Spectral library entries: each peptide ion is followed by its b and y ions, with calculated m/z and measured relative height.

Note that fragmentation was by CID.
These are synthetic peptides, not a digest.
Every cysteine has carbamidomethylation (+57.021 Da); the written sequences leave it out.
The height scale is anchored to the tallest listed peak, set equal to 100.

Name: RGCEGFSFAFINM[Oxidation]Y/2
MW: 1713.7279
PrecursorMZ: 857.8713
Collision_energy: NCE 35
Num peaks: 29
329.117 9 y2
374.160 1 b3
443.159 31 y3
471.200 1 b8++
503.203 3 b4
506.719 1 b9++
556.244 16 y4
560.225 2 b5
580.253 2 b10++
636.795 3 b11++
693.817 7 b12++
703.312 33 y5
707.293 19 b6
767.334 100 b13++
774.349 17 y6
794.325 15 b7
921.417 8 y7
941.393 28 b8
1008.450 12 y8
1012.431 57 b9
1155.518 1 y9
1159.499 48 b10
1212.539 2 y10
1272.583 76 b11
1341.582 1 y11
1386.626 13 b12
1501.613 1 y12
1533.661 1 b13
1558.634 1 y13

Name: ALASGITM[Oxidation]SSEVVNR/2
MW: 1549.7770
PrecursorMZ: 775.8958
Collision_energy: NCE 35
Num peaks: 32
256.166 2 b3
289.162 30 y2
343.198 3 b4
388.230 44 y3
395.706 1 y7++
400.219 7 b5
469.224 1 y8++
487.299 41 y4
513.303 28 b6
519.748 5 y9++
576.290 2 y10++
604.801 1 y11++
614.351 9 b7
616.341 17 y5
648.317 38 y12++
683.835 42 y13++
703.373 19 y6
740.377 2 y14++
761.386 17 b8
790.405 36 y7
848.418 9 b9
935.450 7 b10
937.441 31 y8
1038.488 100 y9
1064.493 21 b11
1151.573 10 y10
1163.561 32 b12
1208.594 19 y11
1262.630 28 b13
1295.626 8 y12
1366.663 3 y13
1376.673 7 b14

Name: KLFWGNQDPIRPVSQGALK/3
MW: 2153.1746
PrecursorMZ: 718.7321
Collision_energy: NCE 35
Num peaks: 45
242.186 2 b2
260.197 1 y2
288.171 1 b4++
302.177 1 y6++
331.234 1 y3
388.255 1 y4
389.255 2 b3
400.237 1 y8++
478.288 2 y9++
495.246 1 b8++
516.314 3 y5
575.334 5 b4
583.356 100 y11++
600.314 1 b10++
603.346 3 y6
632.355 4 b5
640.870 2 y12++
678.365 4 b11++
702.414 6 y7
704.899 6 y13++
726.891 1 b12++
746.398 1 b6
761.920 3 y14++
776.425 2 b13++
790.431 25 y15++
799.467 5 y8
874.457 5 b7
883.471 35 y16++
883.970 35 b15++
912.481 5 b16++
948.000 12 b17++
955.568 5 y9
957.005 67 y17++
989.484 33 b8
1004.542 15 b18++
1013.547 38 y18++
1068.652 1 y10
1086.537 1 b9
1165.705 4 y11
1199.621 1 b10
1280.732 1 y12
1355.722 1 b11
1452.775 1 b12
1579.855 1 y15
1766.934 1 b15